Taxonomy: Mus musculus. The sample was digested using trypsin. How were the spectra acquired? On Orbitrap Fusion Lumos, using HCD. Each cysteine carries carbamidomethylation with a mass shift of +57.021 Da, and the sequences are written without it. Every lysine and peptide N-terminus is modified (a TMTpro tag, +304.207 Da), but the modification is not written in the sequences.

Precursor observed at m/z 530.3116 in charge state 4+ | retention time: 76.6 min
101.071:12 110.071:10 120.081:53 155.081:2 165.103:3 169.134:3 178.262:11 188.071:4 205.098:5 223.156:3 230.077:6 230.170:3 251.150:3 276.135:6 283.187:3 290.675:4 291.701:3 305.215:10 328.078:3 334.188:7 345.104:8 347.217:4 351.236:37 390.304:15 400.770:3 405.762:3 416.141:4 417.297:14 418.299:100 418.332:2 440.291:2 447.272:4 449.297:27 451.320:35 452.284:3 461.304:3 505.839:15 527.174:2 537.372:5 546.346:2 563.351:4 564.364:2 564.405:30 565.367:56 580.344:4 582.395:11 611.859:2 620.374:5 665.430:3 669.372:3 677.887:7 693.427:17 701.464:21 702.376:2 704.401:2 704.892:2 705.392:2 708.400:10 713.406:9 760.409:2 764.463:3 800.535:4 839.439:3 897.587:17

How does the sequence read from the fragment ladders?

Converting the precursor at m/z 530.3116 (4+) to neutral mass gives 2117.217 Da.

In the y series, reading runs from the C-terminus and begins at water plus a proton (19.018):
y1 451.320: +432.302 = K(+304.21)
y2 564.405: +113.085 = L/I
y3 701.464: +137.059 = H
y4 800.535: +99.071 = V
y5 897.587: +97.052 = P
Beyond the last y ion, up to the whole peptide (MH+): 1220.64 = an open gap

Reading from the N-terminal end, the b series starts at a proton (1.007):
b1 418.299: +417.292 = L/I with the terminal +304.21
b2 565.367: +147.068 = F
b3 693.427: +128.060 = Q
b4 764.463: +71.036 = A

The complement of y 897.587 lies 457.18 from b 764.463: an open gap

The steps fix LFQA<gap 457.18>PVHLK, where a mass stands for residues that they leave open. Leu and Ile weigh the same, so both are written L.

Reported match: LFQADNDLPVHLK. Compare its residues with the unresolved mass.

DNDL accounts for the 457.18 gap (calc. 457.181).
Its calculated mass is 2117.213 Da, and the precursor gives 2117.217.

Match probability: 0.99
Peak assignments:
101.071  Imm-Q
110.071  Imm-H
120.081  Imm-F
223.156  internal HL-CO
230.077  internal DN
251.150  internal HL
276.135  internal FQ
305.215  cleaved tag
334.188  internal PVH
345.104  internal DND
351.236  y3++
390.304  a1+
400.770  y4++
416.141  internal ADND
418.299  b1+
447.272  internal LPVH
449.297  y5++
451.320  y1+
505.839  y6++
537.372  a2+
563.351  y7++
564.405  y2+
565.367  b2+
611.859  y8-NH3++
620.374  y8++
665.430  a3+
669.372  y9-NH3++
677.887  y9++
693.427  b3+
701.464  y3+
704.401  y10-H2O++
704.892  y10-NH3++
705.392  y10-NH3++ iso1
713.406  y10++
764.463  b4+
800.535  y4+
897.587  y5+